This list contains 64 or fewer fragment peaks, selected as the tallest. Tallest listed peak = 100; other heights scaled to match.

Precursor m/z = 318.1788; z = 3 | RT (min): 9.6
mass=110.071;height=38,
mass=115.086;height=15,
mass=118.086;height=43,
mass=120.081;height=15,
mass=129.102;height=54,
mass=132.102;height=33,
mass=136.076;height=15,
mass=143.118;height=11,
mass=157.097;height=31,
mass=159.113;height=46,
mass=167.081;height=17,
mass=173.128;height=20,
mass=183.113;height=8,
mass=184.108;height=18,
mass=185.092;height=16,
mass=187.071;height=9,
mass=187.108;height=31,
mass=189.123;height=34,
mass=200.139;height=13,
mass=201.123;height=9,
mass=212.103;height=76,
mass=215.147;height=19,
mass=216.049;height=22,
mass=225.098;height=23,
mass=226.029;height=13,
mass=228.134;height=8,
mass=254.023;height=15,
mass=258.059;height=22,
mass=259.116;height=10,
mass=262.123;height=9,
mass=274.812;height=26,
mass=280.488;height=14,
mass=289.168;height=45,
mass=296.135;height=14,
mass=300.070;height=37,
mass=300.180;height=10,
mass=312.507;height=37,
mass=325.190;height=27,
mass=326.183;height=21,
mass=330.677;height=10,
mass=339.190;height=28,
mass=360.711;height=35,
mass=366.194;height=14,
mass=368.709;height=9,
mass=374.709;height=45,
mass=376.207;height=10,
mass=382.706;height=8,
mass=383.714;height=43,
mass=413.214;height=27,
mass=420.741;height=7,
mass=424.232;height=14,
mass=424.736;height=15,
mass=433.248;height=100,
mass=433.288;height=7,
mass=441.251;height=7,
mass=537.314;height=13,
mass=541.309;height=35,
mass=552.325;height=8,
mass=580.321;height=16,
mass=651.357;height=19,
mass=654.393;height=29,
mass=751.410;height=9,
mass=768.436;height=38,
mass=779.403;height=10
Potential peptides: {"SPNLKSHAV": "99%"}
Modified residues: none
Molecular formula: C41H69N13O13
Theoretical neutral mass: 951.5138 Da
Precursor error: +0.8 ppm
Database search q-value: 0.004
Protein: Protein FAM91A1 (FAM91A1, Q658Y4)
Residues: 396-404
Precursor neutral mass: 951.515 Da
Peaks accounted for:
110.071: imm. H
118.086: y1
157.097: a2
167.081: b2-H2O
185.092: b2
189.123: y2
289.168: y8+++
296.135: int. SHA
312.507: precursor-NH3+++
326.183: y3
376.207: y7-NH3++
382.706: b7++
413.214: y4
424.232: int. KSHA
424.736: y8-NH3++
433.248: y8++
541.309: y5
654.393: y6
751.410: y7-NH3
768.436: y7

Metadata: The analysed material came from Homo sapiens. Conditions of this sample: strain: LP-1; material: cell line MHC class I immunopeptides; extract: sequential acetonitrile elution (mix). Was there a digestion step? No, the peptides were measured without protease treatment. Instrument: Q Exactive (fragmentation by HCD).